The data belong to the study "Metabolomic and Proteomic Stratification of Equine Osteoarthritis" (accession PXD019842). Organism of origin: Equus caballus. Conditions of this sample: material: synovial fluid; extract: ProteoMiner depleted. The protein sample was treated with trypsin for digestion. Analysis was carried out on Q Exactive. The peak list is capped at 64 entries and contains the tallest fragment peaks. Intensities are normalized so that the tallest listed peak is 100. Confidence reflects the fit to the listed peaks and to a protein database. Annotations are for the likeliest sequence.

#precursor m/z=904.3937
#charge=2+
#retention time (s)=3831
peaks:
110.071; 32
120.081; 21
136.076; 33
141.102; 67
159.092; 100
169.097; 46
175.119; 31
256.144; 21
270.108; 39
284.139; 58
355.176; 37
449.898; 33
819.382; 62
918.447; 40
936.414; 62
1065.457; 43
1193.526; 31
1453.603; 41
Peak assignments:
175.12,y1
936.41,y7
1065.46,y8
1193.53,y9
1453.60,y11
169.10,b2
355.18,b3
141.10,a2
256.14,int(PW-CO)
284.14,int(PW)
136.08,imm. Y
159.09,imm. W
Interpretation: APWMEQEGPEYWER
Conf.: 90%
Chemical formula: C82H110N20O25S; Theoretical neutral mass: 1806.7672 Da; Mass error: +3.1 ppm; Bonds covered: 6 of 13; Observed mass: 1806.773 Da; Residues the ladder does not order: A1-P2, M4-E5, G8-E13